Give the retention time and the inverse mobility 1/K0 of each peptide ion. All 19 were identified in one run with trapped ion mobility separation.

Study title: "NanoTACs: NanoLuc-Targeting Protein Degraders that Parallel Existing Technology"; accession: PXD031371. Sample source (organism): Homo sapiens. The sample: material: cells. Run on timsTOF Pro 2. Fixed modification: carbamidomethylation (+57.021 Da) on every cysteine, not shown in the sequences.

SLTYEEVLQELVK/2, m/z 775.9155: 106.5 min, 1/K0 1.032
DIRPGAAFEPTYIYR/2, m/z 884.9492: 81.7 min, 1/K0 1.087
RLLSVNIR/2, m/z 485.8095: 50.2 min, 1/K0 0.845
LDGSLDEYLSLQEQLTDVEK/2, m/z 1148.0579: 104.4 min, 1/K0 1.245
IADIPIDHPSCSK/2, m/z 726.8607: 50.0 min, 1/K0 0.990
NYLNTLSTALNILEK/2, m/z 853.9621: 109.8 min, 1/K0 1.100
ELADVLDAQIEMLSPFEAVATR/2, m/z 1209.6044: 115.7 min, 1/K0 1.303
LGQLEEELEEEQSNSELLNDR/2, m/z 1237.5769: 91.8 min, 1/K0 1.252
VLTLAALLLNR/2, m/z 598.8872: 105.8 min, 1/K0 0.957
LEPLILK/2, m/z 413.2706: 75.6 min, 1/K0 0.768
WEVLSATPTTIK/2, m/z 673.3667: 79.4 min, 1/K0 0.939
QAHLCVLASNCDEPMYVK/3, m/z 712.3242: 69.6 min, 1/K0 0.893
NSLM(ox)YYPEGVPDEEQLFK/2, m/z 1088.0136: 94.5 min, 1/K0 1.190
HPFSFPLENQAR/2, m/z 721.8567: 66.5 min, 1/K0 0.972
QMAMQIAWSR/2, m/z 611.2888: 73.6 min, 1/K0 0.884
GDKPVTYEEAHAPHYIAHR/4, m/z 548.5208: 40.8 min, 1/K0 0.806
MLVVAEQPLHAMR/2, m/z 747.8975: 68.3 min, 1/K0 1.038
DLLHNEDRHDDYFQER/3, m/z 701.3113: 56.8 min, 1/K0 0.901
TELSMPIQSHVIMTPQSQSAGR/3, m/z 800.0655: 77.1 min, 1/K0 0.930